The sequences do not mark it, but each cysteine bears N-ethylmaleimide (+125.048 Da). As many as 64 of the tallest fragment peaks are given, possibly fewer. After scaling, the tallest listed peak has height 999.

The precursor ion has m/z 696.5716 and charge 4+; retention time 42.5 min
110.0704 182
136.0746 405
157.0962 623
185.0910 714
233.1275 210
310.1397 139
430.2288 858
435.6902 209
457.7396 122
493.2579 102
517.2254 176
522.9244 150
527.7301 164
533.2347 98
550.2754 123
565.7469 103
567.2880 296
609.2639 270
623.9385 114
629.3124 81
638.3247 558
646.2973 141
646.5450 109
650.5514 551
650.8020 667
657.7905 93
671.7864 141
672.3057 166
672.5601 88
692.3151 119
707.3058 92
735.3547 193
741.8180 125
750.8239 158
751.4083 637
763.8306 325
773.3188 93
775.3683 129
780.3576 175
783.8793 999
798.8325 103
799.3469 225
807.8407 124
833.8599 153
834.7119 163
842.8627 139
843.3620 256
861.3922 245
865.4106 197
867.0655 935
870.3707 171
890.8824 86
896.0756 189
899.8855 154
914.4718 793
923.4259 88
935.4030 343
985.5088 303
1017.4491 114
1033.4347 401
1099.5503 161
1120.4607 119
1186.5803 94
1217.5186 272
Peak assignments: 430.2288 y(4), 567.2880 y(5) +H, 638.3247 y(6) +A, 751.4083 y(7) +L, 914.4718 y(8) +Y, 457.7396 y(8)(2+), 985.5088 y(9) +A, 493.2579 y(9)(2+), 1099.5503 y(10) +N, 550.2754 y(10)(2+), 1186.5803 y(11) +S, 629.3124 y(12)(2+) +A, 735.3547 y(14)(2+) +PD, 783.8793 y(15)(2+) +P, 522.9244 y(15)(3+), 865.4106 y(16)(2+) +Y, 780.3576 y(22)(3+), 834.7119 y(23)(3+) +Y, 867.0655 y(24)(3+) +P, 650.5514 y(24)(4+), 896.0756 y(25)(3+) +S, 672.3057 y(25)(4+), 185.0910 b(2) +PS, 527.7301 b(10)(2+), 1217.5186 b(11) +Y, 609.2639 b(11)(2+), 657.7905 b(12)(2+) +P, 763.8306 b(14)(2+) +PD, 799.3469 b(15)(2+) +A, 842.8627 b(16)(2+) +S, 899.8855 b(17)(2+) +N, 935.4030 b(18)(2+) +A, 775.3683 y(15)-NH3(2+), 833.8599 b(16)-H2O(2+), 890.8824 b(17)-H2O(2+), 157.0962 a(2), 692.3151 parent-NH3(4+), 310.1397 internal PPD, 110.0704 imm. H, 136.0746 imm. Y, 650.8020 y(24)(4+) 13C, 672.5601 y(25)(4+) 13C, 843.3620 b(16)(2+) 13C
Best match: PSPYGATQHDYPPDASNAYLAHPGEK - 0.99
Modified residues: none
Molecular formula: C124H175N33O41
Calculated mass: 2782.2623 Da
Error: -1.8 ppm
Share of listed intensity explained: 81%
Bonds covered: 16 of 25
Source protein: glucan 1,3-beta-glucosidase (FGENESH: predicted gene_6.116, A0A0K3CEI8)
Species: Rhodotorula toruloides
Residues the ladder does not order: G5-D10, P13-D14, P23-K26

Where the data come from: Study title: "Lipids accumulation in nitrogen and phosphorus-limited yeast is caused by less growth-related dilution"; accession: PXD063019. Species listed for the study: Yarrowia lipolytica and Rhodotorula toruloides. Sample details: strain: IFO0880; material: cells; method: label-free data-dependent acquisition, Orbitrap Fusion Lumos. Protein cleavage by trypsin. Fragmentation mode: HCD.